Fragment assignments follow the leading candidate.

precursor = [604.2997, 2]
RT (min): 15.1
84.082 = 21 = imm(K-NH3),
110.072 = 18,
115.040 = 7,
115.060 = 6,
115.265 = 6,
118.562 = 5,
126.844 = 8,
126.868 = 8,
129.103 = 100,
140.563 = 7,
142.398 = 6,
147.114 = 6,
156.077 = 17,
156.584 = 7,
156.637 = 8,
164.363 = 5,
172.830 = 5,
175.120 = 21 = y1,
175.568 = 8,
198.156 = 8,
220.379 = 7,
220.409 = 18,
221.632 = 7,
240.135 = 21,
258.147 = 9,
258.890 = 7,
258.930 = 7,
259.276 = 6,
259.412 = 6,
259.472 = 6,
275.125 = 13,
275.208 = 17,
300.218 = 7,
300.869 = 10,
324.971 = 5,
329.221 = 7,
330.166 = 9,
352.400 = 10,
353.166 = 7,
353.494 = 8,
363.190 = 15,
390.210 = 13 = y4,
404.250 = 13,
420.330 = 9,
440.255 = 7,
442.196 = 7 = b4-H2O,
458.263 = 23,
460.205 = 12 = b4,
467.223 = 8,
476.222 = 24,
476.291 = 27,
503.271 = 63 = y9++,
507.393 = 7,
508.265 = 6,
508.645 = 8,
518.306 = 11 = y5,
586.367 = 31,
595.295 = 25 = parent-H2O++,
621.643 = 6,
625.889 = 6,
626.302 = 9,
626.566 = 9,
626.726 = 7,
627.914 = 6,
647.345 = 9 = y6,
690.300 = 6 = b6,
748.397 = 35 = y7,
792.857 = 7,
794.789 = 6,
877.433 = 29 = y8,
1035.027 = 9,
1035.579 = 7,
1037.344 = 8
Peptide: SDKETEKGASR
P(correct): 0.99
Theoretical neutral mass: 1206.5840 Da
Share of listed intensity explained: 27%
Bonds covered: 7 of 10

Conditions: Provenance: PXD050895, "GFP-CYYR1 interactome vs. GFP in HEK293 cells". The specimen is from Homo sapiens. Sample conditions: strain: HEK293; material: cell lysate; extract: GFP-Trap affinity pull-down. Proteins were subjected to digestion with trypsin. Instrument used: Q Exactive HF-X. Fragmentation used: HCD.